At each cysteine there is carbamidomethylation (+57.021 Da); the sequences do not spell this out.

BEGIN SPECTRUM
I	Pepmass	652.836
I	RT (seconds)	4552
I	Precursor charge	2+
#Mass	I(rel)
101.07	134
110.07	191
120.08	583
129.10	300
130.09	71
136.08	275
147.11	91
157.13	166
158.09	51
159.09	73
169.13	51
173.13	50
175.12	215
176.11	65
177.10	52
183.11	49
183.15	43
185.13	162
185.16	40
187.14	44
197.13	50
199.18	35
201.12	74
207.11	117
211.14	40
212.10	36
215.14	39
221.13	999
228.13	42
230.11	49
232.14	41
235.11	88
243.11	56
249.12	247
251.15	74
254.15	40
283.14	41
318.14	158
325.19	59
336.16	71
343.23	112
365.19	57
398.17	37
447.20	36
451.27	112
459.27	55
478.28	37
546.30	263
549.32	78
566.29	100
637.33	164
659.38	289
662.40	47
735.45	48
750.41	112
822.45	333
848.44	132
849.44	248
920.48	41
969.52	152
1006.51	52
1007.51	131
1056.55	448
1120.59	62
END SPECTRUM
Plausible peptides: {"TFSFYLSNIGR": 0.99}
Modifications: none
Chemical formula: C61H89N15O17
Monoisotopic mass: 1303.6561 Da
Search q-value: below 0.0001
From protein: RNA polymerase II elongation factor ELL (ELL, P55199)
Location: 76-86
Precursor neutral mass: 1303.657 Da
Residues whose order the peaks leave open: T1-F2, N8-I9
Interpreted peaks:
175.12  y_1
232.14  y_2
459.27  y_4
546.30  y_5
659.38  y_6
822.45  y_7
969.52  y_8
1056.55  y_9
249.12  b_2
336.16  b_3
158.09  y_1-NH3
318.14  b_3-H2O
221.13  a_2
173.13  int LS-CO
183.11  int LS-H2O
201.12  int LS
207.11  int FS-CO
228.13  int NI
235.11  int FS
398.17  int SFY
120.08  imm F
136.08  imm Y

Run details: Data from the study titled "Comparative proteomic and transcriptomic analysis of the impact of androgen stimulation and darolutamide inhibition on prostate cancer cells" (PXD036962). The sample comes from Homo sapiens. Experimental condition: strain: VCaP; material: prostate cancer cell line. Digestion: trypsin. The measurements used Q Exactive Plus as the mass spectrometer and HCD for fragmentation.